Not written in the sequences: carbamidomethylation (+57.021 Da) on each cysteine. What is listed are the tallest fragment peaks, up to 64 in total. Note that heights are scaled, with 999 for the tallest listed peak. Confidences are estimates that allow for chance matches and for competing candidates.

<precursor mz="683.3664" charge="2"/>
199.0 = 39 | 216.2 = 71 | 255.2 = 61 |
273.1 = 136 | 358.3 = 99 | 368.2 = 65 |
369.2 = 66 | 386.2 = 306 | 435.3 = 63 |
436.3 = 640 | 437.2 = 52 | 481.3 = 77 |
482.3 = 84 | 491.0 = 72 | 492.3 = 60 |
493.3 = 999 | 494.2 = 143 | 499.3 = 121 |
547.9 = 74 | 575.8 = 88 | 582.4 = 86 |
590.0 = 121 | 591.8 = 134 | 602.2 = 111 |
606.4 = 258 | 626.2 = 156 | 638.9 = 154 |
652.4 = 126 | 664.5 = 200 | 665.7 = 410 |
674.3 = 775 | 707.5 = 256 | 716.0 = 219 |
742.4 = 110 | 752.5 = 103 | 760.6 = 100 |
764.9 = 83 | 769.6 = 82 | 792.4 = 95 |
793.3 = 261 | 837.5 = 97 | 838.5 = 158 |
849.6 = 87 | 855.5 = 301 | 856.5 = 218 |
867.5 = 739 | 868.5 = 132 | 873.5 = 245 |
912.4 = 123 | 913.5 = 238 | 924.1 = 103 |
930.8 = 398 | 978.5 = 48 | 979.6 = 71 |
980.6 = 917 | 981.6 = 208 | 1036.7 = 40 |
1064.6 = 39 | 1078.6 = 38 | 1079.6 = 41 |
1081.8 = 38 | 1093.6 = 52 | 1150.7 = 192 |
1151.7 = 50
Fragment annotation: 493.3 = y5+, 980.6 = y9+, 674.3 = precursor-H2O++, 867.5 = y8+, 436.3 = y4+, 386.2 = b4+, 855.5 = b8-H2O+, 606.4 = y6+, 707.5 = y7+, 873.5 = b8+, 913.5 = b9-NH3+, 981.6 = y9+ isotope, 1150.7 = y11+, 494.2 = y5+ isotope, 273.1 = b3+, 868.5 = y8+ isotope, 912.4 = b9-H2O+, 499.3 = b5+, 742.4 = b7-H2O+, 760.6 = b7+, 358.3 = a4+, 575.8 = y11++, 482.3 = b5-NH3+, 481.3 = b5-H2O+, 491.0 = y9++, 216.2 = b2+, 369.2 = b4-NH3+, 368.2 = b4-H2O+, 255.2 = b3-H2O+, 1093.6 = y10+, 437.2 = y4+ isotope, 1151.7 = y11+ isotope, 199.0 = b2-NH3+
Peptide call: NTGIICTIGPASR(+6), 0.99
PTMs: a heavy SILAC label on R13
Chemical formula: C50[13C]6H98N18O19S
Bond coverage: 8 of 12
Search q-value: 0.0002
Organism: Homo sapiens
Precursor neutral mass: 1364.718 Da
Stretches of unproven order: N1-T2, P10-R13

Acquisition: Sample: Homo sapiens. Experimental condition: strain: Flp-In T-REx 293; material: cells; time: 3 h induction. Proteins were subjected to digestion with trypsin. Analysis was carried out on LTQ Orbitrap Elite. Fragment m/z values are accurate only to about 0.5.